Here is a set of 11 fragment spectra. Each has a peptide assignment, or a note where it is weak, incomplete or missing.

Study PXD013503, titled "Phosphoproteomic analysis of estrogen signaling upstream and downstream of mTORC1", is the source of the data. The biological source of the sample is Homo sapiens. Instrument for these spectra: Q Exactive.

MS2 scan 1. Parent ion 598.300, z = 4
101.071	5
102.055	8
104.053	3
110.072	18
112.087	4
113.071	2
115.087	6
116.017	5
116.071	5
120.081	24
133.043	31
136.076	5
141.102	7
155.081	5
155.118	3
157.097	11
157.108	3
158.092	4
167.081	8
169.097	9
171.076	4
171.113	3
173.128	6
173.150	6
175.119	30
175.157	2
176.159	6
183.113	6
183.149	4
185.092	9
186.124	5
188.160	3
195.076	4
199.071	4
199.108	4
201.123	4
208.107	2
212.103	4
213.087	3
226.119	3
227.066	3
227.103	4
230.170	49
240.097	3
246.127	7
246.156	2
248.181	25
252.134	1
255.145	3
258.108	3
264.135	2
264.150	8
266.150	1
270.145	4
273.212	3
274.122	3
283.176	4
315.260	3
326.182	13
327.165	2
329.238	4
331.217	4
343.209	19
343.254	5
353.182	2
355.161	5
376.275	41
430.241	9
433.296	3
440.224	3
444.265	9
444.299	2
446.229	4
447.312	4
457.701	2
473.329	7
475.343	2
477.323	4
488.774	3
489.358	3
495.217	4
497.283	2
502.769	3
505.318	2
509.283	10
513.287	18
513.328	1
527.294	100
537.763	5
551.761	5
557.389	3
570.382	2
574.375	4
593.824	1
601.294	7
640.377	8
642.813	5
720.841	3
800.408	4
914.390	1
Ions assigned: -
Suggested sequence: none found

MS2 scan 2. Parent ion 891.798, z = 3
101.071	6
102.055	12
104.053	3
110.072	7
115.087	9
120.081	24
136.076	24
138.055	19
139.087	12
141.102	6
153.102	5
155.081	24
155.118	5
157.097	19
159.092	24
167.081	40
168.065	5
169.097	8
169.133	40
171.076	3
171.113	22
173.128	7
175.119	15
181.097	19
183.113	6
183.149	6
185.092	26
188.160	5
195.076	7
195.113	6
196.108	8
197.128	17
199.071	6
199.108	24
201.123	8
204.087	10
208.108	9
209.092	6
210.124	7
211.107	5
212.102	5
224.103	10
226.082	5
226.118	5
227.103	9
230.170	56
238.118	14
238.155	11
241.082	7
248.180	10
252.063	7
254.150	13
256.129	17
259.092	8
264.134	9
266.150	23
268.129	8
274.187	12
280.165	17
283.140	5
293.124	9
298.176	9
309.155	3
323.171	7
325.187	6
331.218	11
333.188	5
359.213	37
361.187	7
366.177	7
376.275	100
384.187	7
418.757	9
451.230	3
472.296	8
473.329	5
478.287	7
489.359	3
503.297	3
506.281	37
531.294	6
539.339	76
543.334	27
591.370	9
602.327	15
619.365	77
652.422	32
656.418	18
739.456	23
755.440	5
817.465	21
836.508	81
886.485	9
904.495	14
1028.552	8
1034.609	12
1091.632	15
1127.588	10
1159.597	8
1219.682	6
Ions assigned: -
Suggested sequence: unknown

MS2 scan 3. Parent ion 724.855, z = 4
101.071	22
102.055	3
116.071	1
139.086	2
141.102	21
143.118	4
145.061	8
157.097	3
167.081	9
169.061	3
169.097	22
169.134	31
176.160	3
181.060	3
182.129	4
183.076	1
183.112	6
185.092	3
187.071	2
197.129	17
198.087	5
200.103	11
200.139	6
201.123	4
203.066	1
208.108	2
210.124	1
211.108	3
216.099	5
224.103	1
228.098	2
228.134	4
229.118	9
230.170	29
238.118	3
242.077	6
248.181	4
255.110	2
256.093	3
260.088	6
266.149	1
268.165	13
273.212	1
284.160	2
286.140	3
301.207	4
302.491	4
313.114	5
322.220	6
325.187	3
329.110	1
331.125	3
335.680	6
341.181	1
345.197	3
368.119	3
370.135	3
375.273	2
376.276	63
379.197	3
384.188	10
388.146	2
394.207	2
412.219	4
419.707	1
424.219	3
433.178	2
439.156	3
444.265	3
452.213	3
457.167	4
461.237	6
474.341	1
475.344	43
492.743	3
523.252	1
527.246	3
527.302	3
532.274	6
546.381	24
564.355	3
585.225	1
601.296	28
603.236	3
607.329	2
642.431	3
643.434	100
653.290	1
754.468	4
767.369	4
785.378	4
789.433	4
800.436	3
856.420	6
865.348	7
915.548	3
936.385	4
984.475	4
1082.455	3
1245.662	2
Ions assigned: -
Suggested sequence: unidentified

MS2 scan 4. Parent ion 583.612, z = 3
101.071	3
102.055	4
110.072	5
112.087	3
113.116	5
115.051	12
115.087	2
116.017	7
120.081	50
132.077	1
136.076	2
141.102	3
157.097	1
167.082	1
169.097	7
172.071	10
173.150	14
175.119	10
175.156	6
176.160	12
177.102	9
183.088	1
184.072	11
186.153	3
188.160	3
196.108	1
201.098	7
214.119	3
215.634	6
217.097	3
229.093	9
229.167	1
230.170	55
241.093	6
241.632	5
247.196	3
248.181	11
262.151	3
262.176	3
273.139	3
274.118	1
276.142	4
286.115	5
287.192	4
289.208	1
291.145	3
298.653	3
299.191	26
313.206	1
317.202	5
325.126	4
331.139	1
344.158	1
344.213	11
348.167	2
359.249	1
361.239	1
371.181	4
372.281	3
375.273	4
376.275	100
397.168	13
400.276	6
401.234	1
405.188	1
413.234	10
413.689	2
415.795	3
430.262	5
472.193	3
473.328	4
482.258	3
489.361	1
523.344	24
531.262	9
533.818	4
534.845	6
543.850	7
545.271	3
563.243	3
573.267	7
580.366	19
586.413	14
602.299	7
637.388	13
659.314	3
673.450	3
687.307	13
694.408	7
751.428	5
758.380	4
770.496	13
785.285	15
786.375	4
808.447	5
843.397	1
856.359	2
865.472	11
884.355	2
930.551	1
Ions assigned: 376.275 (y1), 523.344 (y2), 262.176 (y2++), 580.366 (y3), 637.388 (y4), 694.408 (y5), 751.428 (y6), 808.447 (y7), 865.472 (y8), 344.213 (b1), 785.285 (b4), 884.355 (b5), 359.249 (y1-NH3), 413.234 (b2-H3PO4), 573.267 (b3-H3PO4), 687.307 (b4-H3PO4), 786.375 (b5-H3PO4), 843.397 (b6-H3PO4), 856.359 (a5), 115.051 (internal GG), 157.097 (internal VG), 172.071 (internal GGG), 214.119 (internal NV), 229.093 (internal GGGG), 120.081 (immonium F), 230.170 (intact tag)
Suggested sequence: [TMT6plex]-NS[Phospho]C[Carbamidomethyl]NVGGGGGGFK[TMT6plex], firm
Elemental formula: C64[13C]8H116N19[15N]2O25PS
Share of listed intensity explained: 53%
From protein: 7SK snRNA methylphosphate capping enzyme (MEPCE, Q7L2J0)
Position in protein: 151-163
Residues whose order the peaks leave open: S2-N4

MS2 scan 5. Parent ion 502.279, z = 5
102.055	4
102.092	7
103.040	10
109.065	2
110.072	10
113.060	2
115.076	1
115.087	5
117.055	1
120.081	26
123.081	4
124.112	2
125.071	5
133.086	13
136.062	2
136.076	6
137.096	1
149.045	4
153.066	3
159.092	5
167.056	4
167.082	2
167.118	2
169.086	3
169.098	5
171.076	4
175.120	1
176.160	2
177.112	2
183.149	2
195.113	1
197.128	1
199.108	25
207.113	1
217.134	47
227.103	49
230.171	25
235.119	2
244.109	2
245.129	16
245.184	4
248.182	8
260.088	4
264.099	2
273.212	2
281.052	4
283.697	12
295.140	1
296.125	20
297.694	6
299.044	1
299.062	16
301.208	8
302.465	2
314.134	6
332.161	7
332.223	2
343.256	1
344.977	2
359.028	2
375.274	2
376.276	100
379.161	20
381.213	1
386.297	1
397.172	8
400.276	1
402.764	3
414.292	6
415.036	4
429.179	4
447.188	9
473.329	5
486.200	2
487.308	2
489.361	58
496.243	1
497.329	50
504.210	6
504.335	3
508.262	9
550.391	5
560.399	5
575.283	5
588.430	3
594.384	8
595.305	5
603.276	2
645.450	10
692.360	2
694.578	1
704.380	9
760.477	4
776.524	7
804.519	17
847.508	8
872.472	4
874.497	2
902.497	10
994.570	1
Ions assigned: 376.276 (y1), 489.361 (y2), 245.184 (y2++), 588.430 (y3), 645.450 (y4), 760.477 (y5), 847.508 (y6), 994.570 (y7), 301.208 (b1), 414.292 (b2), 595.305 (b3), 692.360 (b4), 902.497 (b6), 497.329 (b3-H3PO4), 594.384 (b4-H3PO4), 804.519 (b6-H3PO4), 273.212 (a1), 386.297 (a2), 874.497 (a6), 260.088 (internal SN[Deamidated]G), 296.125 (internal PES-H2O), 314.134 (internal PES), 332.161 (internal PFS), 447.188 (internal PFSN[Deamidated]), 504.210 (internal PFSN[Deamidated]G), 603.276 (internal PFSN[Deamidated]GV), 102.055 (immonium E), 120.081 (immonium F), 230.171 (intact tag)
Suggested sequence: [TMT6plex]-AIT[Phospho]PPLPESTVPFSN[Deamidated]GVLK[TMT6plex] via the M+1 peak, good
Elemental formula: C107[13C]8H187N22[15N]2O35P
Share of listed intensity explained: 49%
From protein: A-kinase anchor protein 1, mitochondrial (AKAP1, Q92667)
Position in protein: 531-549
Residues whose order the peaks leave open: P5-L6, P7-P12

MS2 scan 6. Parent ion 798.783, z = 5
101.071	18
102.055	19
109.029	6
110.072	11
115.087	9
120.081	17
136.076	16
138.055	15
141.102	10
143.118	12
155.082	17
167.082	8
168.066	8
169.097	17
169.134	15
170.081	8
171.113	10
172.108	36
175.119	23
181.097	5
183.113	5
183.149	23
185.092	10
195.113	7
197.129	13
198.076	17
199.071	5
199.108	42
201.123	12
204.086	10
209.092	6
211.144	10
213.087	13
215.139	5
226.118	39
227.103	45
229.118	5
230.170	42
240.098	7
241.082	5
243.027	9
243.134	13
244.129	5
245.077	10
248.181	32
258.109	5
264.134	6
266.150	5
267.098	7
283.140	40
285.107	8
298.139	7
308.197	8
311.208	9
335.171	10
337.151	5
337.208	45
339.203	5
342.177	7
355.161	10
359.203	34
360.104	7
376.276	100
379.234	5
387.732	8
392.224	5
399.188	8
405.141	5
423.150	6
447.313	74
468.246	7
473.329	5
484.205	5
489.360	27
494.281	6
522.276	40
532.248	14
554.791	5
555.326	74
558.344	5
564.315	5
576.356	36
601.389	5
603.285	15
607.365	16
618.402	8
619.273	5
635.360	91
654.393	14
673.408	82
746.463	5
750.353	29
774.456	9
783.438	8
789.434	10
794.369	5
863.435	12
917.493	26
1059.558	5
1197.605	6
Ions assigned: -
Suggested sequence: unknown

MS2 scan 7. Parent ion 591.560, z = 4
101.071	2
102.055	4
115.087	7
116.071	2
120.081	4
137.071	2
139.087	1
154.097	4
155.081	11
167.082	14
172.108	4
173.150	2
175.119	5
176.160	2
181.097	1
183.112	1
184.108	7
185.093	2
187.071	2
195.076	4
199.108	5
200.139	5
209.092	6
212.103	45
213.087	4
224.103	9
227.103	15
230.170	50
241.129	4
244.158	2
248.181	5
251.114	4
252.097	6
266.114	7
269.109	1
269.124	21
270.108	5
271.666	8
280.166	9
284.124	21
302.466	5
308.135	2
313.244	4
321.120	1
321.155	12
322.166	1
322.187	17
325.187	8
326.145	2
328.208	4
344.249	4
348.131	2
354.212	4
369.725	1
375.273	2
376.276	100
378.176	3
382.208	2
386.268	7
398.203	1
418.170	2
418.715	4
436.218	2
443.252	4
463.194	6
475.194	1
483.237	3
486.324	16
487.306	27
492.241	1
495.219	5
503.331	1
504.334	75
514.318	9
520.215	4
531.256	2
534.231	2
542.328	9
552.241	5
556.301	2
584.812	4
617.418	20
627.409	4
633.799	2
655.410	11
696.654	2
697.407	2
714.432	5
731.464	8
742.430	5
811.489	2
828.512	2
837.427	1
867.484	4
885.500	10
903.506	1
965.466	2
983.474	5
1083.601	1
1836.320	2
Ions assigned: -
Suggested sequence: no confident match

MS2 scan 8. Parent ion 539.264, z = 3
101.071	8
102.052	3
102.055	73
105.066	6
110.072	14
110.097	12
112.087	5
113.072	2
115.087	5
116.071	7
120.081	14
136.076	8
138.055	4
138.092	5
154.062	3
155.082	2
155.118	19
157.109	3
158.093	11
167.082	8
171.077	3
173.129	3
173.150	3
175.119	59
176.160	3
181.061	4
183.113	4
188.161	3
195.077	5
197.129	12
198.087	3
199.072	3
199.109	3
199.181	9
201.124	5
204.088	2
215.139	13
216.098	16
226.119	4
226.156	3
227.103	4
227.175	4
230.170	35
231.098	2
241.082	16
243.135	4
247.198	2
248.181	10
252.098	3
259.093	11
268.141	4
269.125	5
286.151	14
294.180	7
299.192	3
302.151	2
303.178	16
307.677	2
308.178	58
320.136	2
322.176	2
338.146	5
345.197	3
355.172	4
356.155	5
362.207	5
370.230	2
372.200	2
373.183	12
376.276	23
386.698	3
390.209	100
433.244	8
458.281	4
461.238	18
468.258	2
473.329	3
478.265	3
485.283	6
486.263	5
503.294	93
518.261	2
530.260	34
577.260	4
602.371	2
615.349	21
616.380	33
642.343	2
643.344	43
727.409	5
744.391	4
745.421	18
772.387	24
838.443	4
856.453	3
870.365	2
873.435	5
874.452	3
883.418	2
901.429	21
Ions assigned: 175.119 (y1), 303.178 (y2), 503.294 (y4), 616.380 (y5), 745.421 (y6), 461.238 (b2), 870.365 (b5), 157.109 (y1-H2O), 158.093 (y1-NH3), 286.151 (y2-NH3), 372.200 (y3-H2O), 373.183 (y3-NH3), 485.283 (y4-H2O), 486.263 (y4-NH3), 727.409 (y6-H2O), 856.453 (y7-H2O), 530.260 (b3-H3PO4), 643.344 (b4-H3PO4), 772.387 (b5-H3PO4), 901.429 (b6-H3PO4), 362.207 (a1), 433.244 (a2), 173.129 (internal LS-CO), 183.113 (internal LS-H2O), 198.087 (internal SQ-H2O), 199.181 (internal IL-CO), 201.124 (internal LS), 215.139 (internal LE-CO), 216.098 (internal SQ), 227.175 (internal IL), 231.098 (internal EE-CO), 241.082 (internal EE-H2O), 243.135 (internal LE), 259.093 (internal EE), 101.071 (immonium Q), 102.055 (immonium E), 112.087 (immonium R-NH3), 230.170 (intact tag)
Suggested sequence: [TMT6plex]-C[Carbamidomethyl]AS[Phospho]LEEILSQR via the M+1 peak, firm
Elemental formula: C61[13C]4H113N17[15N]O25PS
Share of listed intensity explained: 58%
From protein: Pleckstrin homology domain-containing family O member 1 (PLEKHO1, Q53GL0)
Position in protein: 269-279
Residues whose order the peaks leave open: C1-A2, S3-E5, L8-S9

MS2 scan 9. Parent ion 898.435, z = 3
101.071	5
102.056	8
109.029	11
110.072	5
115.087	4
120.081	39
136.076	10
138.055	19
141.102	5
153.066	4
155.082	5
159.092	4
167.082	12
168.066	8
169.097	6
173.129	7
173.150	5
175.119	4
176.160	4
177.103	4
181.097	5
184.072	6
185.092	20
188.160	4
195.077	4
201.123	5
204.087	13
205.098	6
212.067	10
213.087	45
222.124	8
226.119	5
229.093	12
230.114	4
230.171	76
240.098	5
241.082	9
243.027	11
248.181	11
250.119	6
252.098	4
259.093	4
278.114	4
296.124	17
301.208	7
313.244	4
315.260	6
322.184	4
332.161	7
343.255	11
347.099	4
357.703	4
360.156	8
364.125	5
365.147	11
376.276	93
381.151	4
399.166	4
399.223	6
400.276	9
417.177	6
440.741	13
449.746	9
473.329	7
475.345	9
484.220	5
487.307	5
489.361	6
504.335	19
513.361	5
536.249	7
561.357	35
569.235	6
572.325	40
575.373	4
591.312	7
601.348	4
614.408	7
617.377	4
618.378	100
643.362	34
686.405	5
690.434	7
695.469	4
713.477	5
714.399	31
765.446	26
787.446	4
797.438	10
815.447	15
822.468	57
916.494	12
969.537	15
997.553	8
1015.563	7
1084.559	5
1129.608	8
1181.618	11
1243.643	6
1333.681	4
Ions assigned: -
Suggested sequence: no peptide assigned

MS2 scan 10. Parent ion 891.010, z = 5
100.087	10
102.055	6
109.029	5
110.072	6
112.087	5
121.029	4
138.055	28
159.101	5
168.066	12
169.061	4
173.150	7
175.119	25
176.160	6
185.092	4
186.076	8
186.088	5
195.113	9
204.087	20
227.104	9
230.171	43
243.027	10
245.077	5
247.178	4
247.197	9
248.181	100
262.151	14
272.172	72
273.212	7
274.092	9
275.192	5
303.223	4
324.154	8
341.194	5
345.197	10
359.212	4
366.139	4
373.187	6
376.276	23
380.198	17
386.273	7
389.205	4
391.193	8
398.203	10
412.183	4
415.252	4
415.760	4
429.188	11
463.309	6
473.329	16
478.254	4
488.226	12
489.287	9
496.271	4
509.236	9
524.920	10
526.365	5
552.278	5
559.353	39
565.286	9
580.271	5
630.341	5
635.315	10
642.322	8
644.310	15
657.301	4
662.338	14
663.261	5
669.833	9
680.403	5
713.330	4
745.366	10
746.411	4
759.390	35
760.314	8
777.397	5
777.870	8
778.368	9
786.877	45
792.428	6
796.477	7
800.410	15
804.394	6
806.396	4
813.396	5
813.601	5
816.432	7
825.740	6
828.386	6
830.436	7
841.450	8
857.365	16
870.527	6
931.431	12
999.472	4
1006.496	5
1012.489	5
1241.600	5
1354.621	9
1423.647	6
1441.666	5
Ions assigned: -
Suggested sequence: no confident match

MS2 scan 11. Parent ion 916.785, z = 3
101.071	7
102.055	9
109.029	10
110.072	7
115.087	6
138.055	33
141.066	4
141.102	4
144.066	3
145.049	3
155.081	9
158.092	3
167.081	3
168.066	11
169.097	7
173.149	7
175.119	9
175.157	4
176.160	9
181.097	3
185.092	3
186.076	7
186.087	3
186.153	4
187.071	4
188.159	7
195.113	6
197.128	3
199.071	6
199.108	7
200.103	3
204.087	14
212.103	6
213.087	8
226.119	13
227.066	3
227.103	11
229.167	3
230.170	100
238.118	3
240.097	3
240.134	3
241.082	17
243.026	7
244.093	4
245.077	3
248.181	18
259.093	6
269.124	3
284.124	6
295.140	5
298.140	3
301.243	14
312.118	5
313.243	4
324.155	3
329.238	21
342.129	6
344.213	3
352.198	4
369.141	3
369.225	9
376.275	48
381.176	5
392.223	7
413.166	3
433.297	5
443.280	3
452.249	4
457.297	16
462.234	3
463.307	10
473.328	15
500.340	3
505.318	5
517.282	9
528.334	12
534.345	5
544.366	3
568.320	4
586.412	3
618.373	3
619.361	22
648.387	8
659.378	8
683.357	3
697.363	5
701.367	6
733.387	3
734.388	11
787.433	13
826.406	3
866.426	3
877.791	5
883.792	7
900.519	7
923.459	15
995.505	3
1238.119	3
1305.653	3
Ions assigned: -
Suggested sequence: no peptide assigned